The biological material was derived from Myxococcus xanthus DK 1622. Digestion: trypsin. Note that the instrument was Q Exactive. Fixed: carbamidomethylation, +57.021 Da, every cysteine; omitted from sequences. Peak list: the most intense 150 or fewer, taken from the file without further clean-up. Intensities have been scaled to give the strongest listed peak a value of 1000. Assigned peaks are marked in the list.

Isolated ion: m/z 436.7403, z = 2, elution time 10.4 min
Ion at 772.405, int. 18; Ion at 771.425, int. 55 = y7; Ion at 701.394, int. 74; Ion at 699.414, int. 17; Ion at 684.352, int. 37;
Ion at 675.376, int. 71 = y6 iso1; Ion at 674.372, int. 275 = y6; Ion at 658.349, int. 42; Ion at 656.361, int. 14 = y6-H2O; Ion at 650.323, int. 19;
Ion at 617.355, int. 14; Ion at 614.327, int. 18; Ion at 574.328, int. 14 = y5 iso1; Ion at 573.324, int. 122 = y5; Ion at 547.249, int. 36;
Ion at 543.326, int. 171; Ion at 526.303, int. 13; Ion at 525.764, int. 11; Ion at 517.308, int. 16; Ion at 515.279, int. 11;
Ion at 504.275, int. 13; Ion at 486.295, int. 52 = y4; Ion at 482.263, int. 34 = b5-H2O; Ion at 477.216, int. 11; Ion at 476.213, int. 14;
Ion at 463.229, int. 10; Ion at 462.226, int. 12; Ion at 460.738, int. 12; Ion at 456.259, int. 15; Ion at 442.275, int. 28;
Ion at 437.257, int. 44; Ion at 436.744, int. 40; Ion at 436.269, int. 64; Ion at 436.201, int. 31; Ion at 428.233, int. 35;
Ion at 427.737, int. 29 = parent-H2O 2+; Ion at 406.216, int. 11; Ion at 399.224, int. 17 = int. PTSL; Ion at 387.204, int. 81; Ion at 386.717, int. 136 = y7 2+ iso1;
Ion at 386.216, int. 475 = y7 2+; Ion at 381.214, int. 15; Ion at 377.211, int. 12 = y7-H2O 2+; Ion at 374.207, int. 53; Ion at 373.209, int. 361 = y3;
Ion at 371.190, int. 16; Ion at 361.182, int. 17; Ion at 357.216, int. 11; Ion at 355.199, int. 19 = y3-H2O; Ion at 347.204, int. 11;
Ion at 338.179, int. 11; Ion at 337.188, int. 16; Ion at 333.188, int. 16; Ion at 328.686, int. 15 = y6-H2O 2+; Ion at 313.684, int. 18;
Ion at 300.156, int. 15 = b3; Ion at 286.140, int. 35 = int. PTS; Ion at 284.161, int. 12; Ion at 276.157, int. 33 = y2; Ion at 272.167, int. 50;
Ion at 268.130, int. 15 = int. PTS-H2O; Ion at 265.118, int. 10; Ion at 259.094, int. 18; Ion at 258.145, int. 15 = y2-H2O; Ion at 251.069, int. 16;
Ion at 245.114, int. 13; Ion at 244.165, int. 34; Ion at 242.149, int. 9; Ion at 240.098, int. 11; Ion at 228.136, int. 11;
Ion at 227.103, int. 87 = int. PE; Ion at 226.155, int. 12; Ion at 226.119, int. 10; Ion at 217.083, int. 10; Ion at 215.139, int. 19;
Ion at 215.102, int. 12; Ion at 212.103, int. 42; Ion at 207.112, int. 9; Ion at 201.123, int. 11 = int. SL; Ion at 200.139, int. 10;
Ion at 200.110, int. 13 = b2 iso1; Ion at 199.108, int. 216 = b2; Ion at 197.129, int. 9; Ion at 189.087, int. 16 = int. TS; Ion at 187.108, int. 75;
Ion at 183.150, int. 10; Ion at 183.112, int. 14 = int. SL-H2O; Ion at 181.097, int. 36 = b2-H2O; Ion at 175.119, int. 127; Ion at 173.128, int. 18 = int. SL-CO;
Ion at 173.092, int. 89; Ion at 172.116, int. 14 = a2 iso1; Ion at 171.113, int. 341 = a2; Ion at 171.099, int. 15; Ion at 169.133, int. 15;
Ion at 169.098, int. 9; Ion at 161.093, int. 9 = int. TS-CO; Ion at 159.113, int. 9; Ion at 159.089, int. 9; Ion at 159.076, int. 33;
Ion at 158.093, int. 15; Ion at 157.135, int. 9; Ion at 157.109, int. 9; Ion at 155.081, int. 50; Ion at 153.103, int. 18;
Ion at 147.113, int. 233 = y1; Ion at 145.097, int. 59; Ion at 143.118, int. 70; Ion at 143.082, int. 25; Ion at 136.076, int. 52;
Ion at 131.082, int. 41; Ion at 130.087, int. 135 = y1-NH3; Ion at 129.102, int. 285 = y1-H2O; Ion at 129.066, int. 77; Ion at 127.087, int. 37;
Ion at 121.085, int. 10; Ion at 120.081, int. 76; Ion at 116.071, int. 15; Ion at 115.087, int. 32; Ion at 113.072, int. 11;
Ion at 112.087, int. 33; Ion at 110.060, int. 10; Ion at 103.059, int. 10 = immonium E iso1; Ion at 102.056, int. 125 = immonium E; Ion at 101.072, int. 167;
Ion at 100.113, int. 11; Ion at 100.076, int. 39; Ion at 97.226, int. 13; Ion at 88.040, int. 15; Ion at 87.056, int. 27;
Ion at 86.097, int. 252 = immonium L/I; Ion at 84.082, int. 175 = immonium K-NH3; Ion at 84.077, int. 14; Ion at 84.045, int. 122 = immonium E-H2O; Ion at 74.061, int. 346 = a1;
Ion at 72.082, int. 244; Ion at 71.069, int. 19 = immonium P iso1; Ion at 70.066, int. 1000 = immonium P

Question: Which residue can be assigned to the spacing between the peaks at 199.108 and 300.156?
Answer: The peaks are 101.048 apart, matching threonine (T) with residue mass 101.048.

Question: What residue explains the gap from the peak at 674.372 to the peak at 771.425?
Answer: gap=97.053; residue=proline (P); residue mass=97.053

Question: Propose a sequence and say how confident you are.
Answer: TPTSLPEK
Chance of being right: 99%

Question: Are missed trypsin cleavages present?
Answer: None.

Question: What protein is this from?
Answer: Sodium/bile acid symporter family protein (MXAN_3829, Q1D5R2), residues 297 to 304.

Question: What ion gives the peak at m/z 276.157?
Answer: The ion at m/z 276.157 is y2, corresponding to the last 2 residues (EK), charge 1+.

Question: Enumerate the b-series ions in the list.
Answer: b2 and b3.